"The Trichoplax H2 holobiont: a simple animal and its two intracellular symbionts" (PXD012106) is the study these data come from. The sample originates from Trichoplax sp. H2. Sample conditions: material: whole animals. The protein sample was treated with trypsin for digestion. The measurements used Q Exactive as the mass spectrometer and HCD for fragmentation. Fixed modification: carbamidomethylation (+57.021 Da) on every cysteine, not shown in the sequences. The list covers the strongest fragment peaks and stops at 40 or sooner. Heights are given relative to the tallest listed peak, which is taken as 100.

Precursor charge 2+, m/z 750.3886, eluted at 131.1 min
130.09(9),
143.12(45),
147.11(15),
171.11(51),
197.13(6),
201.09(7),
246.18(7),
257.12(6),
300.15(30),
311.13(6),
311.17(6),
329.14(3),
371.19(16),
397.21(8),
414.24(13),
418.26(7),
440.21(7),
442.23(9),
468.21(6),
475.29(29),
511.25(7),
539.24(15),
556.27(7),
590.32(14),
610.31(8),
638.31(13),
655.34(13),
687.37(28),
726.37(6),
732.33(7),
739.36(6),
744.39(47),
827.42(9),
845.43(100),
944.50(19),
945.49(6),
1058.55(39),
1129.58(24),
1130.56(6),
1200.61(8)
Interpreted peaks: y1-NH3 at 130.09 | a2 at 143.12 | y1 at 147.11 | b2 at 171.11 | EA internal at 201.09 | y2 at 246.18 | AAN internal at 257.12 | b3 at 300.15 | b4 at 371.19 | a5 at 414.24 | y4 at 418.26 | b5 at 442.23 | y5 at 475.29 | b6-NH3 at 539.24 | b6 at 556.27 | y6 at 590.32 | b7-NH3 at 638.31 | b7 at 655.34 | y7 at 687.37 | y8-H2O at 726.37 | b8-NH3 at 739.36 | y8 at 744.39 | y9-H2O at 827.42 | y9 at 845.43 | y10 at 944.50 | y11 at 1058.55 | y12 at 1129.58 | y13 at 1200.61
Peptide: GLEAANVTGPN(+0.98)GTAVK, confident
Elemental formula: C63H106N18O24 | Monoisotopic mass: 1498.7627 Da | Matched intensity: 88% | Bond coverage: 13 of 15 | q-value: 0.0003 | Source protein: CSD domain-containing protein (TRIADDRAFT_64023, B3RZU4) | Position in protein: 89-104 | Neutral mass: 1498.763 Da | Residues whose order the peaks leave open: G1-L2, T13-A14